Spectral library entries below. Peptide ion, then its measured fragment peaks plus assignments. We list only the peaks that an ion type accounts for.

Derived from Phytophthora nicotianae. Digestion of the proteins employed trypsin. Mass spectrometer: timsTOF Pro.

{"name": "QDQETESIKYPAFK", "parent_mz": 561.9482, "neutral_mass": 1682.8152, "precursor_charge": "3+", "ions": {"355.124": [122, "b3-NH3"],"462.274": [279, "y4"],"584.230": [104, "b5-H2O"],"625.338": [595, "y5"],"687.319": [153, "b12-NH3++"],"753.433": [551, "y6"],"800.308": [287, "b7-H2O"],"913.393": [249, "b8-H2O"],"953.551": [374, "y8"],"1064.588": [132, "y9-H2O"],"1204.560": [131, "b10-H2O"],"1294.674": [322, "y11-H2O"],"1312.690": [796, "y11"],"1423.722": [1000, "y12-NH3"],"1440.744": [396, "y12"],"1519.711": [149, "b13-H2O"],"1538.756": [258, "y13-NH3"],"1555.761": [300, "y13"]}}
Est. probability: 99%

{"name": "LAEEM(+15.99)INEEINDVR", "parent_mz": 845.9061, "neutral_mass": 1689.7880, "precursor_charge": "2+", "ions": {"503.265": [26, "y4"],"590.252": [44, "b5"],"616.347": [17, "y5"],"703.334": [59, "b6"],"745.377": [28, "y6"],"817.379": [21, "b7"],"837.395": [60, "prec-NH3++"],"874.421": [32, "y7"],"988.470": [88, "y8"],"1101.559": [20, "y9"],"1188.527": [17, "b10"],"1248.596": [12, "y10"],"1506.703": [57, "y12"],"1577.703": [12, "y13"],"1690.802": [1000, "prec"]}}
Est. probability: 99%